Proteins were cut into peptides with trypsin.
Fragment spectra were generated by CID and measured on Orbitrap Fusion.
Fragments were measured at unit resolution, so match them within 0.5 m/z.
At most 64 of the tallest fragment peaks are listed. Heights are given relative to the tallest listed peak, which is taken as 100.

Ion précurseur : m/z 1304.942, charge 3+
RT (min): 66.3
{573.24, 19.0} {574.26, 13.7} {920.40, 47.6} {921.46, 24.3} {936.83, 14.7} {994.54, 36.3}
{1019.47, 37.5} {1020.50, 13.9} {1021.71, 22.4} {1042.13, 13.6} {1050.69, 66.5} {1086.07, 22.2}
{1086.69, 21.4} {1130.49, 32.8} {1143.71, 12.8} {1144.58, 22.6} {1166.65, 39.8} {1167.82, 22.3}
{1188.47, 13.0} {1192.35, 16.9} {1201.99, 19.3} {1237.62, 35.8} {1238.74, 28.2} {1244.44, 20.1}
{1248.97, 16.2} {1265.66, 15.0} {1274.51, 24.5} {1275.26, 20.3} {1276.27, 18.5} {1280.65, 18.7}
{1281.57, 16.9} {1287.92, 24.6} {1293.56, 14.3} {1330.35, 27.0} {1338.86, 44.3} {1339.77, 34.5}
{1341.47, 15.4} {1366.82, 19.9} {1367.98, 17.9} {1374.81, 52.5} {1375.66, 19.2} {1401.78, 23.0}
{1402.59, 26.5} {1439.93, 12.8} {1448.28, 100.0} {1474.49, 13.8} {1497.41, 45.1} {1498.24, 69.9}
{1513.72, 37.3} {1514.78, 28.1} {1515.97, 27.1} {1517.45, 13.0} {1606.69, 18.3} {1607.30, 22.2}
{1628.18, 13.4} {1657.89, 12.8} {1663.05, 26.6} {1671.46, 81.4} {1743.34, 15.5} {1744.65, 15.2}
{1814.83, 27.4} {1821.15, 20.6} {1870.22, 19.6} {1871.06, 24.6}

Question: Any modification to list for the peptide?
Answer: Yes. The peptide carries the following: a TMT 6/10/11-plex tag on the N-terminus and dioxidation on W26.

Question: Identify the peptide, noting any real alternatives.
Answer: {"(tmt)-HAQGGTWYGVDINNEDIADNFEAFVW(diox)EPAMVR": "85%"}

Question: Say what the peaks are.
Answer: 573.24 = y5; 920.40 = y7; 1019.47 = y8; 1166.65 = y9; 1237.62 = y10; 1513.72 = y12; 1021.71 = y17^2+; 1130.49 = b8; 1401.78 = b11; 1050.69 = b17^2+; 1143.71 = b19^2+; 1274.51 = b21^2+; 1338.86 = b22^2+; 1497.41 = b25^2+; 1606.69 = b26^2+; 1870.22 = b31^2+; 1086.07 = b18^2+ or y18^2+; 921.46 = y7 M+1; 1020.50 = y8 M+1; 1167.82 = y9 M+1; 1238.74 = y10 M+1

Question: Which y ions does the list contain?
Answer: y5, y7, y8, y9, y10, y12 and y17.